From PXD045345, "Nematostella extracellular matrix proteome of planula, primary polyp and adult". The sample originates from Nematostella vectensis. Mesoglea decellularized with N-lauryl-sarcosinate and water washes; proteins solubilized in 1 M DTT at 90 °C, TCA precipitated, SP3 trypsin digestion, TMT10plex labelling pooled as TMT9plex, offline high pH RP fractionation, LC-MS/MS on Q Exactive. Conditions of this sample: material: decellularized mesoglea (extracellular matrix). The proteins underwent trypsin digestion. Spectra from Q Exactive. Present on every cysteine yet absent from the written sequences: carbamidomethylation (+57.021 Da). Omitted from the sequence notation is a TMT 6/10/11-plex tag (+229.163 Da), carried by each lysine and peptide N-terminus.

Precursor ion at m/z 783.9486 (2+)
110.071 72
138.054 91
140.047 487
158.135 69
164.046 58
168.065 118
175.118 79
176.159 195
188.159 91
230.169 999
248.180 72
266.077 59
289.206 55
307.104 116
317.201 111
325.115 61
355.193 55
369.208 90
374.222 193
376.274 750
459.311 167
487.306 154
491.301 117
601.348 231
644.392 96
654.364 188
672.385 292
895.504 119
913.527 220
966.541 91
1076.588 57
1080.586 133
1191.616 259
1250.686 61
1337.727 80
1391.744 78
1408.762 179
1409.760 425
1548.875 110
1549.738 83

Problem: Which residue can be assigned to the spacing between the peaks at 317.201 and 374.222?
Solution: Gap: 57.021 | Match: glycine (G) | Residue mass: 57.021

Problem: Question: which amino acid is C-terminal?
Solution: Residue: lysine (K).

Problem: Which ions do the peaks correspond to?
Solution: 230.17: tag ion; 289.21: a1+; 317.20: b1+; 374.22: b2+; 376.27: y1+; 459.31: a3+; 487.31: b3+; 491.30: y2+; 601.35: b4+; 644.39: a5+; 654.36: y3+; 672.39: b5+; 895.50: y5+; 913.53: b7+; 966.54: y6+; 1076.59: b8+; 1080.59: y7+; 1191.62: b9+; 1250.69: y9+

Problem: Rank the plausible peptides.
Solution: SGINALQYDK
Confidence: 99%